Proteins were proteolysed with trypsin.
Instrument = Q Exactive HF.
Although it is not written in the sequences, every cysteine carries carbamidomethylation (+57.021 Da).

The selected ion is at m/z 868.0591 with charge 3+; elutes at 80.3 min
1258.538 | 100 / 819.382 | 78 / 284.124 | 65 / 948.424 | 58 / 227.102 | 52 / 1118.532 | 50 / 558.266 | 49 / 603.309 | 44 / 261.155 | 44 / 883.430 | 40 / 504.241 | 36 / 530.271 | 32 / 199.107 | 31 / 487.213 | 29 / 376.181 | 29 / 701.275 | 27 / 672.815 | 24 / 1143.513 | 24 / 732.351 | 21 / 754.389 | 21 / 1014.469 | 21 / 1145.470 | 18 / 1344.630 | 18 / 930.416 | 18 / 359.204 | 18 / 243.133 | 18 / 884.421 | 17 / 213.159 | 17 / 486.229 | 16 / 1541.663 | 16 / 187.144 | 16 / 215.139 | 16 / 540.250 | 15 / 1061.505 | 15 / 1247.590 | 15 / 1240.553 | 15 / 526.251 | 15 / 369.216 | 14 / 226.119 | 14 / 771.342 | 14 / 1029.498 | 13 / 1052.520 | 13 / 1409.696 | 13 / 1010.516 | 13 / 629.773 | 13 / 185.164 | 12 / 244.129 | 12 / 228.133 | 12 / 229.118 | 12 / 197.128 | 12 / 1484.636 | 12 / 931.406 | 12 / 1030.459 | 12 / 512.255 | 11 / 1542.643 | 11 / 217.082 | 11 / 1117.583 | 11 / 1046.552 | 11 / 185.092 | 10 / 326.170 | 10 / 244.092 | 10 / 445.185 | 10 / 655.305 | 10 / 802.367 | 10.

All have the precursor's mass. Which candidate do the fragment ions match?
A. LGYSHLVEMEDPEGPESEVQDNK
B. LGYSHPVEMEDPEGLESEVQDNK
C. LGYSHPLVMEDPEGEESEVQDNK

It's B: LGYSHPVEMEDPEGLESEVQDNK. Ion matches (b and y): 8 for A, 20 for B and 8 for C.

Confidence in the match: 99%
Peaks accounted for: y2 (261.155); y3 (376.181); y4 (504.241); y5 (603.309); y6 (732.351); y7 (819.382); y8 (948.424); y9 (1061.505); y10 (1118.532); y12 (1344.630); y12 2+ (672.815); b5 (558.266); b7 (754.389); b8 (883.430); b9 (1014.469); b10 (1143.513); b11 (1258.538); b11 2+ (629.773); b13 (1484.636); b14 (1541.663); y2-NH3 (244.129); y4-H2O (486.229); y4-NH3 (487.213); y8-H2O (930.416); y8-NH3 (931.406); b5-H2O (540.250); a5 (530.271); int(PV) (197.128); int(PE-CO) (199.107); int(LE-CO) (215.139); int(ES) (217.082); int(PE) (227.102); int(VQ) (228.133); int(VE) (229.118); int(LE) (243.133); int(QD) (244.092); int(PEG) (284.124); int(PVE) (326.170); int(GYSH) (445.185); int(PEGLE) (526.251); int(PVEMED) (701.275)